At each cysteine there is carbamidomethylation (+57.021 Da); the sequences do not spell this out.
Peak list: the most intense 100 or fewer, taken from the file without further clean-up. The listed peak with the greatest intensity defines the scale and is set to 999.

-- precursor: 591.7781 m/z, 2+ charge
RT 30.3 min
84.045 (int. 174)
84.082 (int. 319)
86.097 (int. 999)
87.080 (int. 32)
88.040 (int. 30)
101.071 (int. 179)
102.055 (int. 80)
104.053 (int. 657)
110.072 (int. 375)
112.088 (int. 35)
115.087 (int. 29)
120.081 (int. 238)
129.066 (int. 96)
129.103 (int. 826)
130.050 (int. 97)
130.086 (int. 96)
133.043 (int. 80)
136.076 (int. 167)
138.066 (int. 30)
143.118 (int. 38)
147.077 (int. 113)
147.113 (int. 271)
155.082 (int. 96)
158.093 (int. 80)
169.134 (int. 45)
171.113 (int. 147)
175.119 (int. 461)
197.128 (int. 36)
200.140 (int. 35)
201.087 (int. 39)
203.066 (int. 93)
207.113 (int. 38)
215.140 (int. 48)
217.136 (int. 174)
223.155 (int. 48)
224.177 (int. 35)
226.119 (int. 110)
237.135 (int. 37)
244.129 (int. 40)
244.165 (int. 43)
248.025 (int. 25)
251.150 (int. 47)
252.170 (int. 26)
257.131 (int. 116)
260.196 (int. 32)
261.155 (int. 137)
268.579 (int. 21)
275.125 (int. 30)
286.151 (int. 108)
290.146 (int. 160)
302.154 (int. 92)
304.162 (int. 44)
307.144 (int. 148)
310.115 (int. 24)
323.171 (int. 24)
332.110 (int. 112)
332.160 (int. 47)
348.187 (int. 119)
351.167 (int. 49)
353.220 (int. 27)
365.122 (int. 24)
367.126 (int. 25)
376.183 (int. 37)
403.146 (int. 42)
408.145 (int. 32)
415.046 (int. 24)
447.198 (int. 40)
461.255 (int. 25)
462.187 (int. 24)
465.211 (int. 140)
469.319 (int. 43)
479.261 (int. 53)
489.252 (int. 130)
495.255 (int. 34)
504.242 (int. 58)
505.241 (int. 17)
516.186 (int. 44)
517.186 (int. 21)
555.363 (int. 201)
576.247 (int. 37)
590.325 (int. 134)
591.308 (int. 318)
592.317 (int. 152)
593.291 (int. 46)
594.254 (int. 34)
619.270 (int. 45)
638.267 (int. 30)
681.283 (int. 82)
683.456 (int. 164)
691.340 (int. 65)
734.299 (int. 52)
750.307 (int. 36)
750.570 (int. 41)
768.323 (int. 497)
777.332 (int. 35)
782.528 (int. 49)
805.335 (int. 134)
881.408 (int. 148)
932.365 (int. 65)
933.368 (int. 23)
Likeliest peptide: LGMLSSEGTCK
Certainty: 0.99
Mods: only the fixed ones | Chemical formula: C47H83N13O18S2 | Theoretical neutral mass: 1181.5420 Da | Matched intensity: 44% | Cleavages seen: 8 of 10 | Order not shown by the fragments: L1-G2, G8-T9
Fragment ions: 147.113 y1, 307.144 y2, 465.211 y4, 594.254 y5, 681.283 y6, 768.323 y7, 881.408 y8, 171.113 b2, 302.154 b3, 129.103 y1-H2O, 130.086 y1-NH3, 447.198 y4-H2O, 576.247 y5-H2O, 750.307 y7-H2O, 143.118 a2, 84.045 imm. E-H2O, 84.082 imm. K-NH3, 86.097 imm. L/I, 102.055 imm. E, 104.053 imm. M, 133.043 imm. C(cam)
Probable second peptide in the scan: KIQVLQQQADDAEER, 3+, precursor 590.97. Ions: 175.119 y1, 304.162 y2, 504.242 y4, 619.270 y5, 734.299 y6, 805.335 y7

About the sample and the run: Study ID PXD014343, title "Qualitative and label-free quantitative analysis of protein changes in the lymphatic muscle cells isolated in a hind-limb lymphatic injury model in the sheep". The biological material was derived from Ovis aries. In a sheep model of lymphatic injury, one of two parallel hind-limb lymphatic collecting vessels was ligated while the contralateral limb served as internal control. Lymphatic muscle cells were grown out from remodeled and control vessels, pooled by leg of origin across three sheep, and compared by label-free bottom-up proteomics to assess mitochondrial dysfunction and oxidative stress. Recorded for this sample: material: primary lymphatic muscle cells (cultured); medium: DMEM high glucose with 10% fetal bovine serum; pooling: cells pooled from three sheep by leg of origin. For digestion, trypsin was used. Spectra from Q Exactive.